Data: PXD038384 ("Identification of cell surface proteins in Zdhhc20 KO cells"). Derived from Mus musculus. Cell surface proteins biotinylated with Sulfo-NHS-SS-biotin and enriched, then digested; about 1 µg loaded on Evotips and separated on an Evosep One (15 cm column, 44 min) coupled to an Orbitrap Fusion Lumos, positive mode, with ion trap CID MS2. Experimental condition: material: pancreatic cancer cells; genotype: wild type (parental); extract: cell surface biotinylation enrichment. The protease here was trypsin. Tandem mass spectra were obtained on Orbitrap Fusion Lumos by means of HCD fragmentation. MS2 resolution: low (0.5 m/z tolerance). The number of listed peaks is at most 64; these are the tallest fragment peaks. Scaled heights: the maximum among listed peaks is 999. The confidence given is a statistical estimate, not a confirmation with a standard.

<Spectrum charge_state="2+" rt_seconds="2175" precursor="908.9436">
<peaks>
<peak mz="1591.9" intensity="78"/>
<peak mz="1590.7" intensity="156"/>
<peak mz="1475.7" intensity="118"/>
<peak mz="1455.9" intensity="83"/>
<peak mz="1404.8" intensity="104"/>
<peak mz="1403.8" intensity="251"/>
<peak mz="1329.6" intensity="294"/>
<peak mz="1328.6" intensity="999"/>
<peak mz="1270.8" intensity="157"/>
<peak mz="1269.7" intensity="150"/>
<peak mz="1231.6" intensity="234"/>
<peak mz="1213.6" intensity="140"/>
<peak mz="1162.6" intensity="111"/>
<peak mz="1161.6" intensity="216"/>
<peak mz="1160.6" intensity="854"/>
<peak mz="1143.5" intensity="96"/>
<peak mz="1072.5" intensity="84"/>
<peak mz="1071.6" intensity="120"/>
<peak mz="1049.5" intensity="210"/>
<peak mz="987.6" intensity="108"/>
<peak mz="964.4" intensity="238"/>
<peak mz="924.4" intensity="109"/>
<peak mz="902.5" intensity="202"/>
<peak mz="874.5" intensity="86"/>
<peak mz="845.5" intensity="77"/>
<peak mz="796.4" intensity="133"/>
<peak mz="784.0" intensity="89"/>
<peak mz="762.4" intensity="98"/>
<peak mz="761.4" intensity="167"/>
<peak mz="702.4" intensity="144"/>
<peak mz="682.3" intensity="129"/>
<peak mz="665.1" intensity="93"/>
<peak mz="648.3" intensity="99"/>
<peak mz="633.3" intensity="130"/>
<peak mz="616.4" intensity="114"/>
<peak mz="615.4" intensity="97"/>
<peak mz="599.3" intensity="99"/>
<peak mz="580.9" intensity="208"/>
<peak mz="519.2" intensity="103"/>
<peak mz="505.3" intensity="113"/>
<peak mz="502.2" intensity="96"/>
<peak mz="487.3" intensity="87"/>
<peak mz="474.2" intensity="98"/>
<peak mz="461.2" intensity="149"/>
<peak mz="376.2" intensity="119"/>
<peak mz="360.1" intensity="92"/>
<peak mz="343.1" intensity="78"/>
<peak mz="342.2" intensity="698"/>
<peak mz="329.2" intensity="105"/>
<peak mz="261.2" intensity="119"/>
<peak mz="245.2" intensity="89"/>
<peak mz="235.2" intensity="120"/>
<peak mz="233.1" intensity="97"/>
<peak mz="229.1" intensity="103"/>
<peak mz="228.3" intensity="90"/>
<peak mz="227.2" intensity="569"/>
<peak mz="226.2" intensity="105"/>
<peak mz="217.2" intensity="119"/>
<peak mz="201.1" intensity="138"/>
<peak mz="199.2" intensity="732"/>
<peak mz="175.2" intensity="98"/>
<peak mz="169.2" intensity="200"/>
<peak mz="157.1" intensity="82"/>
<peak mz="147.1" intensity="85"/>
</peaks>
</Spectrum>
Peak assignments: y(1) +K = 147.1; y(2) +N = 261.2; y(3) +D = 376.2; y(4) +E = 505.3; y(6) +YQ = 796.4; y(7) +Q = 924.4; y(8) +F = 1071.6; y(13) = 1590.7; b(2) +II = 227.2; b(4) +FS = 461.2; y(4)-H2O = 487.3; b(6)-H2O = 615.4; b(6)-NH3 = 616.4; a(2) = 199.2; y(5) or b(6) = 633.3; y(8) isotope = 1072.5; y(13) isotope = 1591.9
Best match: IIFSGN(deam)LFQYQEDNK
Confidence: 0.75
Other contenders: IIFSGNLFQ(deam)YQEDNK [0.10]; another sequence or form [0.15]
Species: Mus musculus; Precursor neutral mass: 1815.873 Da